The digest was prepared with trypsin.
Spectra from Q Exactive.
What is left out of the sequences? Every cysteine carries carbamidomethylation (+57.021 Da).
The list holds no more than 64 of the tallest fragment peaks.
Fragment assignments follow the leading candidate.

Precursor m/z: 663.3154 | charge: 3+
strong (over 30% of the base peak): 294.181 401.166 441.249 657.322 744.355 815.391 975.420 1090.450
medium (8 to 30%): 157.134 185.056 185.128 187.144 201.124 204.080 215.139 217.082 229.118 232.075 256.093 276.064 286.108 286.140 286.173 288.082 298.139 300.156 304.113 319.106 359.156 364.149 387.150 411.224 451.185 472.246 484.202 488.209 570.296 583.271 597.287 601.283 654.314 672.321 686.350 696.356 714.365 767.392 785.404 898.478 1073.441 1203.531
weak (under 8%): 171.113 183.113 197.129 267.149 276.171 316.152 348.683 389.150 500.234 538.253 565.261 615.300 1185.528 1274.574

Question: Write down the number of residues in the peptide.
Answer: The peptide has 18 residues.

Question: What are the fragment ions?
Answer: [(157.134, "internal LA-CO"), (171.113, "b2"), (183.113, "internal VT-H2O"), (185.128, "internal LA"), (187.144, "internal TL-CO"), (197.129, "internal TL-H2O"), (201.124, "internal VT"), (204.080, "internal CA-CO"), (215.139, "internal TL"), (217.082, "internal SE"), (229.118, "internal LD"), (232.075, "internal CA"), (276.064, "internal DC"), (276.171, "y2-H2O"), (286.140, "b3"), (286.173, "internal TLA"), (288.082, "internal GDD"), (294.181, "y2"), (298.139, "internal DVT-H2O"), (300.156, "internal ALD"), (304.113, "internal SSE"), (316.152, "internal DVT"), (319.106, "internal CAS"), (364.149, "internal SEF"), (387.150, "internal GDDV"), (389.150, "internal LDC"), (401.166, "b4"), (441.249, "y3"), (451.185, "internal SSEF"), (500.234, "b5"), (570.296, "y4"), (583.271, "b6-H2O"), (601.283, "b6"), (657.322, "y5"), (696.356, "b7-H2O"), (714.365, "b7"), (744.355, "y6"), (767.392, "b8-H2O"), (785.404, "b8"), (815.391, "y7"), (898.478, "b9"), (975.420, "y8"), (1090.450, "y9"), (1185.528, "y10-H2O"), (1203.531, "y10"), (1274.574, "y11")]

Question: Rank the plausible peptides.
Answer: LGDDVTLALDCASSEFFK
How sure: almost certain
Could also be: none